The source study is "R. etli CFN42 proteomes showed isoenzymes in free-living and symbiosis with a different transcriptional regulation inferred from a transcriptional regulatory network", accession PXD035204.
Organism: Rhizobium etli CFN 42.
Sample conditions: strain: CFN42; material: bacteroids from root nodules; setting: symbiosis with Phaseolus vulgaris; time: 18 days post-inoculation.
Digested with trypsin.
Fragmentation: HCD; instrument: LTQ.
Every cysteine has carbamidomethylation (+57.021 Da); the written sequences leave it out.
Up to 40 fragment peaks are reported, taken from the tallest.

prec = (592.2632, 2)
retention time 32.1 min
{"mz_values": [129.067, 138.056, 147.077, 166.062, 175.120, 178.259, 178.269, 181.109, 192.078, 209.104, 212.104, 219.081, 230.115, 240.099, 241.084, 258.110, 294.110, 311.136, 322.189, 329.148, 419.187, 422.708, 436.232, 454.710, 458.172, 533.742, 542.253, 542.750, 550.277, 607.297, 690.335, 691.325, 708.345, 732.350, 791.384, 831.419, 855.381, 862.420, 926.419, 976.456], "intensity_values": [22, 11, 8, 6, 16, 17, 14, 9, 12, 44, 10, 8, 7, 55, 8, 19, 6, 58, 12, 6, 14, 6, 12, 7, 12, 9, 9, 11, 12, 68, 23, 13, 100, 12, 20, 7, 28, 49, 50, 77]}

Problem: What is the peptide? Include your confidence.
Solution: EQAM(ox)TGNNFR, probability 99%

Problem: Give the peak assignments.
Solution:
175.120  y1
219.081  internal-AM(ox)
230.115  a2
240.099  b2-H2O
241.084  b2-NH3
258.110  b2
311.136  b3-H2O
322.189  y2
329.148  b3
419.187  y7-H2O^2
436.232  y3
454.710  y8-H2O^2
458.172  b4-H2O
550.277  y4
607.297  y5
690.335  y6-H2O
691.325  y6-NH3
708.345  y6
791.384  y7-CH4SO
855.381  y7
862.420  y8-CH4SO
926.419  y8

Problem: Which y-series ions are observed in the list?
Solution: y1, y2, y3, y4, y5, y6, y7 and y8.

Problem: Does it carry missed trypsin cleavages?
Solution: Missed cleavages: none.